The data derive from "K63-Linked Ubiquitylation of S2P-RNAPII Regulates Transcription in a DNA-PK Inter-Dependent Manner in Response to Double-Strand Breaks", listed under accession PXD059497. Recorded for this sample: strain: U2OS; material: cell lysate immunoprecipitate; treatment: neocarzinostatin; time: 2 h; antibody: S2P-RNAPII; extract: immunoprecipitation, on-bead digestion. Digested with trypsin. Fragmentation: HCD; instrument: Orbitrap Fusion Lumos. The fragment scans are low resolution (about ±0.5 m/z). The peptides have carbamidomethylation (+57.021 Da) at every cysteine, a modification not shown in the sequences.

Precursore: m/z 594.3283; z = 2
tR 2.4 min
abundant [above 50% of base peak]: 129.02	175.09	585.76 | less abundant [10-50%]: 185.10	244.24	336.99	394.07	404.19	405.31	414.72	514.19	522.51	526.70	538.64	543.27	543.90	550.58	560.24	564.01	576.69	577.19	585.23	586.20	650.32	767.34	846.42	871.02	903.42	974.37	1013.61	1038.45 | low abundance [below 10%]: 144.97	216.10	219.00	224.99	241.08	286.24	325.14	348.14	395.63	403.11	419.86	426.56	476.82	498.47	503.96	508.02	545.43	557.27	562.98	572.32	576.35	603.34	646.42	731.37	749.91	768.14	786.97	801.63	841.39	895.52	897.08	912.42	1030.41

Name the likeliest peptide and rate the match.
{"QRQELEKTR": "95%"}

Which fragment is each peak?
585.76 [p-H2O^2]; 175.09 [y1]; 903.42 [y7]; 767.34 [b6-NH3]; 1013.61 [b8]; 404.19 [y3]; 646.42 [y5]; 895.52 [b7-NH3]; 912.42 [b7]

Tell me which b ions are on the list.
b7 and b8.

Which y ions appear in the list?
y1, y3, y5 and y7.

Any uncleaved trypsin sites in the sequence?
Yes, 2: after R2 and K7.